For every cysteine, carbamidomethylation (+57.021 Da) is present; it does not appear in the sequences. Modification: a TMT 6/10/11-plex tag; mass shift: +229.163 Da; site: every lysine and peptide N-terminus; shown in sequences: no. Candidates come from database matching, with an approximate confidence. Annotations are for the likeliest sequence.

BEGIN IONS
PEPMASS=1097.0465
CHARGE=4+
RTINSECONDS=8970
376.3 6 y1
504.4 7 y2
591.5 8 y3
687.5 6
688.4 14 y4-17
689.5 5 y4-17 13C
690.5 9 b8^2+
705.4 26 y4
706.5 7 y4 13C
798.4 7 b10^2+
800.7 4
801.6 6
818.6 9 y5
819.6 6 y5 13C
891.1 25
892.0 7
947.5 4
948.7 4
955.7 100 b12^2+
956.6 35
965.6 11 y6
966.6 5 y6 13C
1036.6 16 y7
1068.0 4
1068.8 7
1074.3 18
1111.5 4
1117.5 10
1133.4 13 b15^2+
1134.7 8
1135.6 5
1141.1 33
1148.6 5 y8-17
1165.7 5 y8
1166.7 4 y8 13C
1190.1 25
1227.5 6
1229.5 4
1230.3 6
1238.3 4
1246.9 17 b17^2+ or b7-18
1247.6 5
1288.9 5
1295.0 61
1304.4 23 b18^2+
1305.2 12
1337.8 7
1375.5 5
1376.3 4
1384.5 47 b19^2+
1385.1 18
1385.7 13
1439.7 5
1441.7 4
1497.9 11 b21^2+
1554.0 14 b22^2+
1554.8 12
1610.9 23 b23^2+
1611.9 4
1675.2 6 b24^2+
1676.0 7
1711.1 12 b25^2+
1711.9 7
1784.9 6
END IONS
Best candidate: WKGFTDADN[+0.9840]TWEPEENLDCPELIEAFLNSQK
Confidence: more likely than not
Runners-up: WKGFTDADNTWEPEENLDCPELIEAFLNSQK isolated at M+1 - less likely; WKGFTDADNTWEPEEN[+0.9840]LDCPELIEAFLNSQK - less likely
From protein: Chromobox protein homolog 3 (CBX3, Q13185); Protein positions: 51-81; Precursor neutral mass: 4384.157 Da

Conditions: The sample material stems from Homo sapiens. The proteins underwent trypsin digestion. Recorded with CID fragmentation (instrument: Orbitrap Fusion Lumos). Fragment tolerance: 0.5 m/z.